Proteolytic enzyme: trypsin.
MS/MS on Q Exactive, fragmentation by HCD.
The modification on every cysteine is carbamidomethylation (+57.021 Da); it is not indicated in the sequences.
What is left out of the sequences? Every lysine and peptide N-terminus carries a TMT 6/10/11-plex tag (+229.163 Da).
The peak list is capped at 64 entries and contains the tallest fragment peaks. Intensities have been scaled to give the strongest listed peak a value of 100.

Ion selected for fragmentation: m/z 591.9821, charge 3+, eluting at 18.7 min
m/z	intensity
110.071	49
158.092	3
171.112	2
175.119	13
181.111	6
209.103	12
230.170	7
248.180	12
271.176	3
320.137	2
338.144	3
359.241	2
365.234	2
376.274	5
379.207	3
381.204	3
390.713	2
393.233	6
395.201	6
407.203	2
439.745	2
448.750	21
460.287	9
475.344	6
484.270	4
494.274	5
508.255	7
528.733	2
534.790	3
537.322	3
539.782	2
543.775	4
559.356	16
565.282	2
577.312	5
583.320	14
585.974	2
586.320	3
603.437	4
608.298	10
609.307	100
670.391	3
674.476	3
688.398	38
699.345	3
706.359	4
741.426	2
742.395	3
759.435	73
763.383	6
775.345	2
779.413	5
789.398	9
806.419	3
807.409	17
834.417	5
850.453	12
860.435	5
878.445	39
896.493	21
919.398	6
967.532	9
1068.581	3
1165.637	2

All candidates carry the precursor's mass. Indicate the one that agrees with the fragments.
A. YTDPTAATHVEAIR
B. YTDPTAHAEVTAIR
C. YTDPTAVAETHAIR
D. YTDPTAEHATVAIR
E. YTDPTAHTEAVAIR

B, peptide YTDPTAHAEVTAIR. In terms of matched b and y ions, the counts are 16 for A, 22 for B, 16 for C, 18 for D and 18 for E.

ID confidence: 99%
Ion assignments: 609.307 -> b3 | 759.435 -> y7 | 110.071 -> immonium H | 878.445 -> b6 | 688.398 -> y6 | 448.750 -> y8 2+ | 896.493 -> y8 | 807.409 -> b5 | 559.356 -> y5 | 583.320 -> y11 2+ | 175.119 -> y1 | 850.453 -> a6 | 209.103 -> int. AH | 608.298 -> b9 2+ | 789.398 -> b5-H2O | 967.532 -> y9 | 460.287 -> y4 | 230.170 -> whole tag | 508.255 -> b7 2+ | 393.233 -> b1 | 779.413 -> a5 | 860.435 -> b6-H2O | 706.359 -> b4 | 484.270 -> y9 2+ | 543.775 -> b8 2+ | 1068.581 -> y10 | 534.790 -> y10 2+ | 670.391 -> y6-H2O | 699.345 -> b11-H2O 2+ | 271.176 -> y2-NH3 | 338.144 -> int. HAE | 158.092 -> y1-NH3 | 359.241 -> y3 | 741.426 -> y7-H2O | 407.203 -> int. PTAH | 365.234 -> a1 | 1165.637 -> y11 | 320.137 -> int. HAE-H2O | 585.974 -> precursor-H2O 3+ | 439.745 -> y8-H2O 2+